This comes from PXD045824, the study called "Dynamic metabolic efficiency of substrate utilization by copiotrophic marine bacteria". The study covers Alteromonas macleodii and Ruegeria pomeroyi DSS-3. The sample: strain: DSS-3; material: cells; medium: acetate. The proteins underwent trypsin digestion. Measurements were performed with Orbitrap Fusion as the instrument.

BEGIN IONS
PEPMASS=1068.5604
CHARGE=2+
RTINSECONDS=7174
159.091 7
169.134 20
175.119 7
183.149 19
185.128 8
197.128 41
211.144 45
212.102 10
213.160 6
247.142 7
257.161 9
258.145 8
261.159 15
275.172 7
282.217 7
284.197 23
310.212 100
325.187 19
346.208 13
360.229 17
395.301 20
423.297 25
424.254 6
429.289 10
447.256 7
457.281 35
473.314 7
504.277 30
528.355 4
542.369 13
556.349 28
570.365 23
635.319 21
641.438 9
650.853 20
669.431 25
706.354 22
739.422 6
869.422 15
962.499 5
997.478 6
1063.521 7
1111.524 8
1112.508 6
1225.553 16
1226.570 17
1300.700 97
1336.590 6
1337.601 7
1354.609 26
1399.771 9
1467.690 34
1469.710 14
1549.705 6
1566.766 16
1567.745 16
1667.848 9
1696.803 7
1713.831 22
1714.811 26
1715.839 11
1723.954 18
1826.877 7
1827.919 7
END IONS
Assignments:
275.172: y2 +QK
346.208: y3 +A
447.256: y4 +T
504.277: y5 +G
635.319: y6 +M
706.354: y7 +A
869.422: y8 +Y
997.478: y9 +Q
1111.524: y10 +N
1225.553: y11 +N
1354.609: y12 +E
1467.690: y13 +I
1566.766: y14 +V
1713.831: y15 +F
211.144: b2 +LP
310.212: b3 +V
423.297: b4 +I
570.365: b5 +F
669.431: b6 +V
257.161: y2-H2O
258.145: y2-NH3
1336.590: y12-H2O
1696.803: y15-NH3
183.149: a2
282.217: a3
395.301: a4
542.369: a5
641.438: a6
169.134: PV-CO internal
197.128: PV internal
213.160: VI internal
247.142: FV internal
261.159: IF internal
360.229: VIF internal
457.281: PVIF internal
473.314: IFVI internal
556.349: PVIFV internal
1337.601: y12-H2O isotope
Best match: LPVIFVIENNQYAMGTAQK
Assignment confidence: 0.99
Molecular formula: C97H154N24O28S
Calculated monoisotopic mass: 2135.1085 Da
Precursor error: -1.1 ppm
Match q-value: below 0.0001
Protein match: Pyruvate dehydrogenase E1 component subunit alpha (pdhA, Q5LR89)
Residues: 175-193
Organism: Ruegeria pomeroyi
Measured neutral mass: 2135.106 Da
Order not fixed by the main ion series: L1-P2, Q18-K19